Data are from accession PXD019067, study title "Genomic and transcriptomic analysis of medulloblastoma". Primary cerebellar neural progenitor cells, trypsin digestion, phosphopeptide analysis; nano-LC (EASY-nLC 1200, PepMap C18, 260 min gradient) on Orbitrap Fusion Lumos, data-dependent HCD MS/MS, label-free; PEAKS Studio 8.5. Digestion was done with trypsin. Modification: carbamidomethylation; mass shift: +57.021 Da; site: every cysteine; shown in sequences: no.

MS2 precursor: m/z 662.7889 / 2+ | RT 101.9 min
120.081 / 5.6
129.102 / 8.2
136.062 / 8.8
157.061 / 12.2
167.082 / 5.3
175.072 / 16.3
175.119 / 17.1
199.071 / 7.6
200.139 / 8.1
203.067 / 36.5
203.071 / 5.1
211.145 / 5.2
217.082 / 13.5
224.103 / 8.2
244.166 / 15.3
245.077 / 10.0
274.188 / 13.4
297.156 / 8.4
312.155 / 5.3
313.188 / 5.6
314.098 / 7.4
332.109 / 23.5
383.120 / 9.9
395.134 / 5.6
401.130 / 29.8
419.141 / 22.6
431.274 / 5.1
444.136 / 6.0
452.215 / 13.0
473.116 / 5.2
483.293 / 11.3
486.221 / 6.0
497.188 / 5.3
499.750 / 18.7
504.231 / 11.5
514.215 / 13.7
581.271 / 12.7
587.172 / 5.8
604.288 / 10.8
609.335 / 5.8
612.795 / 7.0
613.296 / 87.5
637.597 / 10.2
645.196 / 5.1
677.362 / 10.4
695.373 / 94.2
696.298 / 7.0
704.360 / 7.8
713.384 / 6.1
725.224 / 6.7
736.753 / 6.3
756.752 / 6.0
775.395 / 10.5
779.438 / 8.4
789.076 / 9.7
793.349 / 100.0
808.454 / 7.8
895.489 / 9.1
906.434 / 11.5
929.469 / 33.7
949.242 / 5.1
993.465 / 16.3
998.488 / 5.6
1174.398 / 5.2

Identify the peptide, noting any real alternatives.
- SDESLPDGLS[+79.9663]PK (firm, 99%)

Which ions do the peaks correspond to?
y7+ 793.349 | y7-H3PO4+ 695.373 | b2+ 203.067 | b4-H2O+ 401.130 | b3+ 332.109 | b4+ 419.141 | a2+ 175.072 | y9+ 993.465 | y2+ 244.166 | b5-H2O+ 514.215 | int. ES 217.082 | y5+ 581.271 | y8+ 906.434 | y5-H3PO4+ 483.293 | int. DE 245.077 | y9-H3PO4+ 895.489 | y1-H2O+ 129.102 | y8-H3PO4+ 808.454 | int. ES-H2O 199.071 | b3-H2O+ 314.098 | y6+ 696.298 | y3-H3PO4+ 313.188 | int. LP 211.145

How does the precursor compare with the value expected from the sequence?
Theoretical m/z = 662.7870, thus error = +2.8 ppm.

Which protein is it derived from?
RING finger protein 214 (Rnf214, Q8BFU3), residues 27 to 38.

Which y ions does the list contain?
y2, y5, y6, y7, y8 and y9.